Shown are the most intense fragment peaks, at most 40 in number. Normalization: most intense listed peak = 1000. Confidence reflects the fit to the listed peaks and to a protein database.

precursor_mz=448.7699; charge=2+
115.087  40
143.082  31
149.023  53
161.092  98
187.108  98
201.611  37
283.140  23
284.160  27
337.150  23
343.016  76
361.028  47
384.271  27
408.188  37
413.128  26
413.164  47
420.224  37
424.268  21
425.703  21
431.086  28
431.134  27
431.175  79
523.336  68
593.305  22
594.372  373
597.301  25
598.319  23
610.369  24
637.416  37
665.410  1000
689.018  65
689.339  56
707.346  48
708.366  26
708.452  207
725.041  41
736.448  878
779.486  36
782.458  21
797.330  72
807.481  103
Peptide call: RPGVLAAAAA - high, 98%
PTMs: none
Chemical formula: C39H69N13O11
Precursor mass error: +1.4 ppm
Cleavages seen: 5 of 9
Protein: Iroquois-class homeodomain protein IRX-1 (IRX1, P78414)
Residues the ladder does not order: R1-L5
Annotated peaks: 143.082 -> y2-H2O | 161.092 -> y2 | 523.336 -> b5 | 594.372 -> b6 | 637.416 -> a7 | 665.410 -> b7 | 708.452 -> a8 | 736.448 -> b8 | 779.486 -> a9 | 807.481 -> b9

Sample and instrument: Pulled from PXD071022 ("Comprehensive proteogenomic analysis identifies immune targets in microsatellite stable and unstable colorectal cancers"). The sample derives from Homo sapiens. Sample conditions: material: primary tumor tissue (large intestine); clinical group: mucinous adenocarcinoma; extract: HLA class I peptides (W6/32 immunoprecipitation). There was no protease digestion in this experiment. Tandem mass spectra were obtained on Orbitrap Ascend.